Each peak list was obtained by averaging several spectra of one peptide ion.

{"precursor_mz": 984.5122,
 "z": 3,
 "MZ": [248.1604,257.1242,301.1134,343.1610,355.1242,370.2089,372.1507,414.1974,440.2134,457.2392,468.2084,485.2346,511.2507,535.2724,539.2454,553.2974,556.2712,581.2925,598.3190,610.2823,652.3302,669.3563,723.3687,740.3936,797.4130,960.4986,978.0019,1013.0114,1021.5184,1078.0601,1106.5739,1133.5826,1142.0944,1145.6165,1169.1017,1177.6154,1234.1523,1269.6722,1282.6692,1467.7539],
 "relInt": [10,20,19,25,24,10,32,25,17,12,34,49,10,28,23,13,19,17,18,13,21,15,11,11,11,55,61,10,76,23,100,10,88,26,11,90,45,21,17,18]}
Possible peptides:
1. LDNAALAAGISPNYINAHGKPQSISAETK | 99%
Modifications: none
Monoisotopic mass: 2950.5148 Da
Matched intensity: 89%
Backbone bonds with an ion: 15 of 28
Protein match: 4-alpha-glucanotransferase (malQ, P15977)
Organism: Escherichia coli
Residues the ladder does not order: L1-N3, P12-I15, N16-A17, G19-K20, P21-I24, S25-E27, T28-K29
Marked peaks:
248.1604	y2
257.1242	internal NAA
301.1134	internal DNA
343.1610	b3
370.2089	internal NAAL
372.1507	internal DNAA
414.1974	b4
457.2392	a5
468.2084	b5-NH3
485.2346	b5
535.2724	y5
581.2925	b6-NH3
598.3190	b6
652.3302	b7-NH3
669.3563	b7
723.3687	b8-NH3
740.3936	b8
797.4130	b9
960.4986	y9
978.0019	y18²⁺
1013.0114	y19-NH3²⁺
1021.5184	y19²⁺
1078.0601	y20²⁺
1106.5739	y21²⁺
1133.5826	y22-NH3²⁺
1142.0944	y22²⁺
1145.6165	y11
1169.1017	y23-NH3²⁺
1177.6154	y23²⁺
1234.1523	y24²⁺
1269.6722	y25²⁺
1282.6692	y12
1467.7539	y14

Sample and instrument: Source species: Escherichia coli. The spectra were recorded with HCD fragmentation.